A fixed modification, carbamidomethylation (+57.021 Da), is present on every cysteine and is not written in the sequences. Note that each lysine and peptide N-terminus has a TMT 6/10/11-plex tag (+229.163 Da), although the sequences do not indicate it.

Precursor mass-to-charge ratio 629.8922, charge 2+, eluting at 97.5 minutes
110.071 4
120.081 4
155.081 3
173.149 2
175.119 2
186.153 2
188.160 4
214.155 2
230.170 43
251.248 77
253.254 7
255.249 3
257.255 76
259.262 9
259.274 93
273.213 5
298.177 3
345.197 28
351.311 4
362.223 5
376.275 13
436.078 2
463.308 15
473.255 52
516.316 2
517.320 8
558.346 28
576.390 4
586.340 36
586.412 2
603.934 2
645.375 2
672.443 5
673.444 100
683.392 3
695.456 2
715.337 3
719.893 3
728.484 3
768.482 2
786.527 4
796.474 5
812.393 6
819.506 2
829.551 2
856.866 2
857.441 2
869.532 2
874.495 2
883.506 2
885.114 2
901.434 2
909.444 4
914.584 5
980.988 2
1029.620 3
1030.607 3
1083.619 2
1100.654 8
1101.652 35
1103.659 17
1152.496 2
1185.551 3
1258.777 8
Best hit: DQIPLSK
Match confidence: 99%
Mods: only the fixed ones | Molecular formula: C51[13C]8H101N11[15N]2O16 | Calculated mass: 1257.7698 Da | Precursor error: +0.0 ppm | Bonds covered: 6 of 6 | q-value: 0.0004 | Order taken from the database: none
Assignments: 230.170 whole tag; 298.177 internal-PLS; 345.197 b1; 376.275 y1; 463.308 y2; 473.255 b2; 558.346 a3; 576.390 y3; 586.340 b3; 673.444 y4; 683.392 b4; 768.482 a5; 786.527 y5; 796.474 b5; 883.506 b6; 914.584 y6; 1258.777 precursor

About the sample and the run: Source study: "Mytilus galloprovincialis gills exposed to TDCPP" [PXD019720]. Source species: Mytilus galloprovincialis. Sample details: run type: fraction series; material: gills; mixed conditions: control, solvent control (acetone) and TDCPP 10 µg/L at 7 and 28 days; extract: high pH reversed-phase peptide fraction; fraction: fraction 5. Proteins were digested with trypsin. The spectra were recorded on LTQ Orbitrap Elite.